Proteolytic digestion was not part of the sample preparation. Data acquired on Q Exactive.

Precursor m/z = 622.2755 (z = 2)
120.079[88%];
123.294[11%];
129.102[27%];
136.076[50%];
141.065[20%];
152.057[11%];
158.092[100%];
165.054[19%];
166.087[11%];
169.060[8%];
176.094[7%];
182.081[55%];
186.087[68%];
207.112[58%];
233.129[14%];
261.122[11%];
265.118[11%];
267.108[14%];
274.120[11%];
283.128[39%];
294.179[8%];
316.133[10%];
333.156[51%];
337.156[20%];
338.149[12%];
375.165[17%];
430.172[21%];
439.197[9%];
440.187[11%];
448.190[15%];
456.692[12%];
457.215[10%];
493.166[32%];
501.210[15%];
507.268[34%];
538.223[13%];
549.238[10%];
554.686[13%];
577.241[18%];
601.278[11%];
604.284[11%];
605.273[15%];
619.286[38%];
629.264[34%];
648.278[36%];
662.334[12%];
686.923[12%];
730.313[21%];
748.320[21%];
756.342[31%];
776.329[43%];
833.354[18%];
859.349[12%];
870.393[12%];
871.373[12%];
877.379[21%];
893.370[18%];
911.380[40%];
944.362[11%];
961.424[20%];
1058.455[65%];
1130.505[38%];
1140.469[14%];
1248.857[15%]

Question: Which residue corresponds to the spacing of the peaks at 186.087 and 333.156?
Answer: The gap comes to 147.069. The residue that fits is phenylalanine (F), residue mass 147.068.

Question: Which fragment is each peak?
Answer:
F immonium: 120.08
Y immonium: 136.08
a2: 158.09
b2-NH3: 169.06
y1: 182.08
b2: 186.09
y2-H2O: 265.12
internal EH: 267.11
y2: 283.13
b3-NH3: 316.13
b3: 333.16
internal YEH: 430.17
internal YEHA: 501.21
internal FYEH: 577.24
y5-H2O: 601.28
y5: 619.29
y6-H2O: 730.31
y6: 748.32
b7: 833.35
y7-H2O: 893.37
y7: 911.38
b8: 961.42
y8: 1058.46

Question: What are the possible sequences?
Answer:
- NAFYEHAQTY	99%

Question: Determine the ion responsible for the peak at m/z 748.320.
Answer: That peak, m/z 748.320, is y6: the last 6 residues (EHAQTY), charge 1+.

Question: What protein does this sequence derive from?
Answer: Trafficking protein particle complex subunit 11 (TRAPPC11, Q7Z392), residues 190 to 199.

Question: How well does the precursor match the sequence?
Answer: The calculated m/z is 622.2726, so the error is +4.7 ppm.

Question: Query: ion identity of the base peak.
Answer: The peak at m/z 158.092 comes from a2, that is, the first 2 residues (NA), charge 1+, minus CO.